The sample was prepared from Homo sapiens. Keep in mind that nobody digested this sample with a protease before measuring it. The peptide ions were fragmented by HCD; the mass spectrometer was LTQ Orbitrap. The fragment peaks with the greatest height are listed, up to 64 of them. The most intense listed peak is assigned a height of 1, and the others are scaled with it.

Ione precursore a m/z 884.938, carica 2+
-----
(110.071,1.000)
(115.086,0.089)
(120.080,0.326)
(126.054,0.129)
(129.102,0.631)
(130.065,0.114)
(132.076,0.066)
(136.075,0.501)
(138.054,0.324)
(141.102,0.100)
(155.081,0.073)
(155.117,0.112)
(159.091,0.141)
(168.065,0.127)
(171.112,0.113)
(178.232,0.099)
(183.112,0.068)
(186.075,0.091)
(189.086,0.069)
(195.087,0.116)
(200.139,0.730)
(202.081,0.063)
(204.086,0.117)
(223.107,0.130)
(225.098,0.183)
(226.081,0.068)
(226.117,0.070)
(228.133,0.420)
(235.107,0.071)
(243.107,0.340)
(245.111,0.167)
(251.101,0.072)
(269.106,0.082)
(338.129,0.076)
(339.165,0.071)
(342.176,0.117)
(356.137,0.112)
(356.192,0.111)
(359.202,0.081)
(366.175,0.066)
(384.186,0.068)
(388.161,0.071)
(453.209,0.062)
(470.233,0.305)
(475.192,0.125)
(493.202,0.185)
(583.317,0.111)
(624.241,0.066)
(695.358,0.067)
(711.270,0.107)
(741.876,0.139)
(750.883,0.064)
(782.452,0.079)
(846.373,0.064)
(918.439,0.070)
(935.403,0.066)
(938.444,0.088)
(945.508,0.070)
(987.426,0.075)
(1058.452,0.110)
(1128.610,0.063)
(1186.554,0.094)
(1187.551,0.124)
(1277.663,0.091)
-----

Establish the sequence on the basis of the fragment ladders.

The precursor ion at m/z 884.938 carries charge 2+, so its neutral mass is 1767.861 Da.

The y ladder begins at 19.018 (water plus a proton) and is read from the C-terminus:
y(n) 493.202: +474.184 = a gap, left open
y(n) 624.241: +131.039 = M
y(n) 711.270: +87.029 = S
y(n) 987.426: +276.156 = perhaps L/I + Y (order unknown)
y(n) 1058.452: +71.026 = A
y(n) 1186.554: +128.102 = K
Gap from the last y ion to MH+: 582.31 = a gap, left open

b ions in order from the N-terminus, measured from a proton (1.007):
b2 228.133: +227.126 = perhaps A + R, or L/I + N, or Q + V (order unknown)
b3 342.176: +114.043 = N
b4 470.233: +128.057 = Q
b5 583.317: +113.084 = L/I
b7 782.452: +199.135 = perhaps A + K (order unknown)
b8 945.508: +163.056 = Y

Given the precursor mass, the b ion at 945.508 and the y ion at 711.270 break bonds that are 113.10 apart: L/I

Together the steps give <gap 227.126>NQLKAYLSM<gap 474.184>, with each open stretch written as its mass. Any L could be I.

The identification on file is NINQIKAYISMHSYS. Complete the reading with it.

The gap of 227.126 is NI, calculated 227.127.
The gap of 474.184 is HSYS, calculated 474.186.
Calculated mass 1767.861 Da; observed 1767.861 Da.

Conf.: 99%
Annotated peaks:
Imm-H	110.071
Imm-Y	136.075
a2	200.139
internal-HS	225.098
b2	228.133
internal-AY	235.107
internal-NQ	243.107
y2-H2O	251.101
internal-MH	269.106
y3-H2O	338.129
b3	342.176
internal-SMH	356.137
internal-INQ	356.192
internal-HSY	388.161
b4-NH3	453.209
b4	470.233
y4-H2O	475.192
y4	493.202
b5	583.317
y5	624.241
y6	711.270
b13-H2O^2	741.876
b13^2	750.883
b7	782.452
b8	945.508
y8	987.426
y9	1058.452
b10-NH3	1128.610
y10	1186.554
y10 13C	1187.551